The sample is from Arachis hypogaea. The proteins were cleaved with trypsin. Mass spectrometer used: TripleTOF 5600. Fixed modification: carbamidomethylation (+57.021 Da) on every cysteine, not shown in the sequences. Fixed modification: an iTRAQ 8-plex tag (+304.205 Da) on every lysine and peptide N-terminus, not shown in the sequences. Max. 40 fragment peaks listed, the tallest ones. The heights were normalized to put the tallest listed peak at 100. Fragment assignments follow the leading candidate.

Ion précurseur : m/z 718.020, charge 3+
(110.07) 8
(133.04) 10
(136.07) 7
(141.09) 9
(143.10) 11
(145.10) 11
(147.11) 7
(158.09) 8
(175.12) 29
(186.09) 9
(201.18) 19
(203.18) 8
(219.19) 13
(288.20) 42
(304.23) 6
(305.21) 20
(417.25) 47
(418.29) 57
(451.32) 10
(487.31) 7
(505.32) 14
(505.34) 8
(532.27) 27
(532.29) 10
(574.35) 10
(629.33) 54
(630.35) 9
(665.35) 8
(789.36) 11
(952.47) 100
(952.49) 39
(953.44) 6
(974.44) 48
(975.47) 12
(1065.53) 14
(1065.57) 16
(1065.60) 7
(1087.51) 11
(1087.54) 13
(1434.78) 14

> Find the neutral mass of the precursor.
(m/z − 1.00728) × 3 = 2151.038 Da.

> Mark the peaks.
y1 175.12, y2 288.20, y3 417.25, y4 532.27, y5 629.33, y6 789.36, y8 974.44, y9 1087.51, b1 418.29, b2 505.32, b3 665.35, b6 952.47, b7 1065.57, y1-NH3 158.09, b2-H2O 487.31, int GQ 186.09, C(cam) immonium 133.04, intact tag 305.21

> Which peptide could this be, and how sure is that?
ISCTADIIGQCPN[Deamidated]ELR [confident]

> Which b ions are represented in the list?
b1, b2, b3, b6 and b7.